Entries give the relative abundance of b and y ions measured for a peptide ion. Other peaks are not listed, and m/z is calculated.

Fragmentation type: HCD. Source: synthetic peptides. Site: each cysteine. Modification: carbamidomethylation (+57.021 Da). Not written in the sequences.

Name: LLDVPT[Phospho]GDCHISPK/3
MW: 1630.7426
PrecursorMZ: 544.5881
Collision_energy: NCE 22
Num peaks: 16
147.113 20 y1
227.175 340 b2
244.166 40 y2
331.198 40 y3
342.202 170 b3
371.189 30 y6^2+
441.271 70 b4
457.213 10 y8^2+
538.324 20 b5
596.247 869 y10^2+
645.781 160 y11^2+
703.294 999 y12^2+
741.371 20 y6
759.837 190 y13^2+
913.420 20 y8
1191.486 30 y10

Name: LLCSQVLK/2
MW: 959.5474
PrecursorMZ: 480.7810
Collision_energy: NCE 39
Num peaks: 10
147.113 490 y1
227.175 264 b2
260.197 547 y2
359.265 396 y3
367.697 38 y6^2+
387.206 57 b3
487.324 113 y4
574.356 547 y5
734.387 999 y6
847.471 245 y7

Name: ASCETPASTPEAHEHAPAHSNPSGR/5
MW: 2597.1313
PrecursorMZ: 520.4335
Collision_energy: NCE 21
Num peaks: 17
159.076 50 b2
416.225 10 y4
448.150 20 b4
461.728 20 y9^2+
489.899 20 y14^3+
532.914 10 y15^3+
549.197 100 b5
565.265 999 y16^3+
565.776 10 y11^2+
598.947 120 y17^3+
627.958 370 y18^3+
646.250 40 b6
651.637 80 y19^3+
683.988 70 y20^3+
717.287 50 b7
804.319 20 b8
847.393 20 y16^2+

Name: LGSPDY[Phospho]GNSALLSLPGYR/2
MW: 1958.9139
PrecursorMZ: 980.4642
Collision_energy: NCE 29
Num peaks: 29
171.113 20 b2
175.119 50 y1
258.145 30 b3
338.182 20 y2
395.204 40 y3
470.225 30 b5
492.257 999 y4
605.341 230 y5
692.373 490 y6
713.254 30 b6
770.276 10 b7
805.457 320 y7
851.895 589 y15^2+
884.319 20 b8
895.411 70 y16^2+
918.541 220 y8
923.922 10 y17^2+
989.578 130 y9
1042.388 30 b10
1076.610 130 y10
1155.472 60 b11
1190.653 60 y11
1247.674 180 y12
1268.556 30 b12
1355.588 10 b13
1468.672 20 b14
1490.704 50 y13
1605.731 30 y14
1702.784 20 y15

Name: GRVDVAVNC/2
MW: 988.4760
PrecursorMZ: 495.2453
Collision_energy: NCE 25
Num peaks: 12
179.048 450 y1
293.091 639 y2
299.669 30 b6^2+
349.203 60 b7^2+
392.160 70 y3
406.225 20 b8^2+
428.225 50 b4
463.197 30 y4
527.294 130 b5
598.331 549 b6
697.399 999 b7
811.442 480 b8

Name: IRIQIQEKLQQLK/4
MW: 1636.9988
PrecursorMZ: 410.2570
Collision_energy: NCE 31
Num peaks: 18
147.113 213 y1
253.169 483 y6^3+
256.171 123 b4^2+
260.197 112 y2
270.192 404 b2
379.250 101 y6^2+
383.277 258 b3
388.255 67 y3
443.771 135 y7^2+
507.801 191 y8^2+
508.979 213 y12^3+
511.335 999 b4
516.314 157 y4
564.343 90 y9^2+
624.419 112 b5
629.398 292 y5
757.493 135 y6
886.536 56 y7

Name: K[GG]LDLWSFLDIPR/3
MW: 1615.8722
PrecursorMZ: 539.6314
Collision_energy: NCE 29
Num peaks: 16
175.119 50 y1
272.172 190 y2
307.187 80 y5^2+
356.229 30 b2
380.721 30 y6^2+
385.256 400 y3
385.713 30 b5^2+
471.256 60 b3
500.283 999 y4
584.340 180 b4
613.367 709 y5
760.435 310 y6
770.420 170 b5
847.467 290 y7
857.452 290 b6
1004.520 210 b7